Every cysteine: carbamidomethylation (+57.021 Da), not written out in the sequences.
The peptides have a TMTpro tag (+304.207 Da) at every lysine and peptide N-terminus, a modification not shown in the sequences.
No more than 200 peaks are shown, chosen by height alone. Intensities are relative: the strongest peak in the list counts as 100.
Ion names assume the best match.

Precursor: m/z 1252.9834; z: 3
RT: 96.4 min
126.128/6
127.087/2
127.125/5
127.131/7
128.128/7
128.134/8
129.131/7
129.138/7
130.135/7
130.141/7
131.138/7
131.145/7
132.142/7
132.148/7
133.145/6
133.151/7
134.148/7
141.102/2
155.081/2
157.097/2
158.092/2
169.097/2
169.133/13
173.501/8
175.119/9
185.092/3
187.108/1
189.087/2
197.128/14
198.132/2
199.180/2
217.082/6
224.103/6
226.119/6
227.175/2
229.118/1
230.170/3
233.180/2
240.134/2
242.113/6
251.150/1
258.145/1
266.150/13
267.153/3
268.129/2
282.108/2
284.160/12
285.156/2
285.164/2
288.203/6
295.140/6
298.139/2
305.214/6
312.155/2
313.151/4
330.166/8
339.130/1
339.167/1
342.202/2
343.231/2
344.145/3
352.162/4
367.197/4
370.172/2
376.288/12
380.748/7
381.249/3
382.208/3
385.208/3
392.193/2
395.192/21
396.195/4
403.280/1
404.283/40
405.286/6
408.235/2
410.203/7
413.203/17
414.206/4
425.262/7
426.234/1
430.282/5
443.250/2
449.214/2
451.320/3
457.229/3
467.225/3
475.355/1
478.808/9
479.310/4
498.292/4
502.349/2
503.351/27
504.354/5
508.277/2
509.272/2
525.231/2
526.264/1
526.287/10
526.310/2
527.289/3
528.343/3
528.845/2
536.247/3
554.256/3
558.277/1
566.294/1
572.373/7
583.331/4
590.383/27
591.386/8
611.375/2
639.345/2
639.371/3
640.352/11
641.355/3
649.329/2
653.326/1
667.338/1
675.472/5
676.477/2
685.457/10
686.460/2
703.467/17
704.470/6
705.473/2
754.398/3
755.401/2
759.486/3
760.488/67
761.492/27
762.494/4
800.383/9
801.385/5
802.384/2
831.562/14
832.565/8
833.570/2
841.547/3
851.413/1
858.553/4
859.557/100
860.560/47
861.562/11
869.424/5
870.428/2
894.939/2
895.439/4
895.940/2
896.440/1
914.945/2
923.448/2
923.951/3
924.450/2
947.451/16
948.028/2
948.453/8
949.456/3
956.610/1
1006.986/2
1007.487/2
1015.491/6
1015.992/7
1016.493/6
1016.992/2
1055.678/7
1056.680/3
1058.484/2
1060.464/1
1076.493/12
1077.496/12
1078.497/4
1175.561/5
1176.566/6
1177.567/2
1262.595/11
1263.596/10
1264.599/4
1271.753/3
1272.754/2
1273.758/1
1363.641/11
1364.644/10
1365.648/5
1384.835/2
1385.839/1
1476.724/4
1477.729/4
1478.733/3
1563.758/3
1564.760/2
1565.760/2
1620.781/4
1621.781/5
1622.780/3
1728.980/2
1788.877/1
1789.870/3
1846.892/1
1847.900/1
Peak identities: 175.119 -> y1 +R, 288.203 -> y2 +L, 425.262 -> y3 +H, 526.310 -> y4 +T, 583.331 -> y5 +G, 640.352 -> y6 +G, 800.383 -> y7 +C, 947.451 -> y8 +F, 1076.493 -> y9 +E, 1175.561 -> y10 +V, 1262.595 -> y11 +S, 1363.641 -> y12 +T, 1476.724 -> y13 +L, 1563.758 -> y14 +S, 1620.781 -> y15 +G, 1788.877 -> y17 +PA, 894.939 -> y17++, 923.448 -> y18++ +G, 1015.491 -> y20++ +PS, 404.283 -> b1 +V, 503.351 -> b2 +V, 590.383 -> b3 +S, 703.467 -> b4 +I, 760.488 -> b5 +G, 859.557 -> b6 +V, 956.610 -> b7 +P, 1055.678 -> b8 +V, 1271.753 -> b10 +SE, 1384.835 -> b11 +L, 158.092 -> y1-NH3, 408.235 -> y3-NH3, 1058.484 -> y9-H2O, 1006.986 -> y20-NH3++, 572.373 -> b3-H2O, 685.457 -> b4-H2O, 841.547 -> b6-H2O, 376.288 -> a1, 475.355 -> a2, 675.472 -> a4, 831.562 -> a6, 127.087 -> internal GP-CO, 141.102 -> internal PA-CO, 155.081 -> internal GP, 157.097 -> internal GV, 169.097 -> internal PA, 169.133 -> internal VP-CO, 185.092 -> internal PS, 187.108 -> internal VS, 189.087 -> internal TS, 197.128 -> internal VP, 199.180 -> internal LL-CO, 217.082 -> internal SE, 224.103 -> internal PSG-H2O, 226.119 -> internal GPA, 227.175 -> internal LL, 229.118 -> internal LD, 240.134 -> internal SIG-H2O, 242.113 -> internal PSG, 251.150 -> internal HL, 258.145 -> internal SIG, 266.150 -> internal PVS-H2O, 284.160 -> internal PVS, 312.155 -> internal SEL-H2O, 313.151 -> internal SGPA, 330.166 -> internal SEL, 339.167 -> internal PSGP, 342.202 -> internal LLD, 344.145 -> internal LDD, 410.203 -> internal PSGPA, 413.203 -> internal PVSE, 426.234 -> internal PAGSL, 443.250 -> internal SELL, 457.229 -> internal LLDD, 467.225 -> internal PSGPAG, 526.287 -> internal PVSEL, 639.371 -> internal PVSELL, 305.214 -> tag ion, 126.128 -> reporter ion, 127.125 -> reporter ion, 127.131 -> reporter ion, 128.128 -> reporter ion, 128.134 -> reporter ion, 129.131 -> reporter ion, 129.138 -> reporter ion, 130.135 -> reporter ion, 130.141 -> reporter ion, 131.138 -> reporter ion, 131.145 -> reporter ion, 132.142 -> reporter ion, 132.148 -> reporter ion, 133.145 -> reporter ion, 133.151 -> reporter ion, 134.148 -> reporter ion, 198.132 -> internal VP M+1, 267.153 -> internal PVS-H2O M+1, 285.164 -> internal PVS M+1, 405.286 -> b1 M+1, 414.206 -> internal PVSE M+1, 504.354 -> b2 M+1, 527.289 -> internal PVSEL M+1, 591.386 -> b3 M+1, 641.355 -> y6 M+1, 676.477 -> a4 M+1, 686.460 -> b4-H2O M+1, 704.470 -> b4 M+1, 705.473 -> b4 M+2, 761.492 -> b5 M+1, 762.494 -> b5 M+2, 801.385 -> y7 M+1, 802.384 -> y7 M+2, 832.565 -> a6 M+1, 833.570 -> a6 M+2, 860.560 -> b6 M+1, 861.562 -> b6 M+2, 895.439 -> y17++ M+1, 895.940 -> y17++ M+2, 896.440 -> y17++ M+3, 923.951 -> y18++ M+1, 924.450 -> y18++ M+2, 948.453 -> y8 M+1, 949.456 -> y8 M+2, 1007.487 -> y20-NH3++ M+1, 1015.992 -> y20++ M+1, 1016.493 -> y20++ M+2, 1016.992 -> y20++ M+3, 1056.680 -> b8 M+1, 1077.496 -> y9 M+1, 1078.497 -> y9 M+2, 1176.566 -> y10 M+1, 1177.567 -> y10 M+2, 1263.596 -> y11 M+1, 1264.599 -> y11 M+2, 1272.754 -> b10 M+1, 1273.758 -> b10 M+2, 1364.644 -> y12 M+1, 1365.648 -> y12 M+2, 1385.839 -> b11 M+1, 1477.729 -> y13 M+1, 1478.733 -> y13 M+2, 1564.760 -> y14 M+1, 1565.760 -> y14 M+2, 1621.781 -> y15 M+1, 1622.780 -> y15 M+2
Best hit: VVSIGVPVSELLDDPSGPAGSLTSVEFCGGTHLR
Probability correct: 0.99
Formula: C158[13C]7H267N41[15N]2O54S | Matched intensity: 86% | Backbone bonds with an ion: 28 of 33 | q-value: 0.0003 | From protein: Alanine--tRNA ligase, cytoplasmic (Aars1, P50475) | Protein positions: 696-729 | Taxon: Rattus norvegicus

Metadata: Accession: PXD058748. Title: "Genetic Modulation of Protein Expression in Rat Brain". This sample is of Rattus norvegicus origin. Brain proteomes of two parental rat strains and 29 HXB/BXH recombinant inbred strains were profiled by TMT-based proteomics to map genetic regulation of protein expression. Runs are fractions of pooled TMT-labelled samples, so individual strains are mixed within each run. Sample conditions: material: whole brain. Protein digestion was performed with trypsin. Spectra were recorded on Orbitrap Fusion using HCD fragmentation.